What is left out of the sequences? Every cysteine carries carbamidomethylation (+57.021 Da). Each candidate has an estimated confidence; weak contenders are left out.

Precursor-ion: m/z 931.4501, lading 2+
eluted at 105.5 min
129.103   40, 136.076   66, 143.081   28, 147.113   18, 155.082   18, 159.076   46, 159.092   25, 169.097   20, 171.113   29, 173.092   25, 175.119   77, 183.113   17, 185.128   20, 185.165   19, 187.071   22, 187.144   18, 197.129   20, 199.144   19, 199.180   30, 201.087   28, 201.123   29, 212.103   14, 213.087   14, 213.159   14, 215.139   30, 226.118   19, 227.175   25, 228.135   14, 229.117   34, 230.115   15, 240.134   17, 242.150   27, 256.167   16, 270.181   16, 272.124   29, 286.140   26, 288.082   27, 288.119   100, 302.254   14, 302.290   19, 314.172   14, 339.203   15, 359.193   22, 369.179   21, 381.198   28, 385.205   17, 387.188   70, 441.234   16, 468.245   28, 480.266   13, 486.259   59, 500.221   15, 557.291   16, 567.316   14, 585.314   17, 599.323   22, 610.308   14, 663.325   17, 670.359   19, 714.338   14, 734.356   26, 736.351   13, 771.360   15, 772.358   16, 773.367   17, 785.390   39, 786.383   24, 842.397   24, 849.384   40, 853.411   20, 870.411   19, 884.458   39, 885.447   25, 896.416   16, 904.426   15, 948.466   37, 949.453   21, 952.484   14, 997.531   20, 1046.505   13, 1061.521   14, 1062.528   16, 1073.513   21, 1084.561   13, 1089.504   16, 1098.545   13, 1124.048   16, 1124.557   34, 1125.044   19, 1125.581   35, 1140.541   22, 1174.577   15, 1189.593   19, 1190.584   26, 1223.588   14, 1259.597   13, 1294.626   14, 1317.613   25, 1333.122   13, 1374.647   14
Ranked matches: unknown
Measured neutral mass: 1860.886 Da

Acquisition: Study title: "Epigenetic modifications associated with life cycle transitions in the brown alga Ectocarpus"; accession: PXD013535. Sample: Ectocarpus siliculosus. The enzyme used for digestion was trypsin. Fragmentation was carried out by HCD, with Q Exactive HF-X as the instrument.